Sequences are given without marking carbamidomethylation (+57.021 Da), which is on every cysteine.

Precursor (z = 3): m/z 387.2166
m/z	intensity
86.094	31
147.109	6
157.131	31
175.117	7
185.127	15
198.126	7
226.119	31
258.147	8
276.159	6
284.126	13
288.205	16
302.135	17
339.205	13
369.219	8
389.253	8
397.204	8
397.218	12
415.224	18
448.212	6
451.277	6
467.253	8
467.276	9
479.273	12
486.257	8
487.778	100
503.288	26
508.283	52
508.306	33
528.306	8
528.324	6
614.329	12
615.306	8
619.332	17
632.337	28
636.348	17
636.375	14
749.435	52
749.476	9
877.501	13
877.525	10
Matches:
1) VDSLLENLEK (confidence 99%)
Monoisotopic mass: 1158.6132 Da
Precursor mass error: +12.7 ppm
Share of listed intensity explained: 27%
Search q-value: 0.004
Precursor neutral mass: 1158.628 Da
Assignments: 276.159 is y2 | 503.288 is y4 | 632.337 is y5 | 302.135 is b3 | 415.224 is b4 | 528.306 is b5 | 258.147 is y2-H2O | 486.257 is y4-NH3 | 614.329 is y5-H2O | 615.306 is y5-NH3 | 284.126 is b3-H2O | 397.204 is b4-H2O | 86.094 is imm. L/I

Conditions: Derived from Homo sapiens. Proteins were digested with trypsin. Instrument: TripleTOF 5600.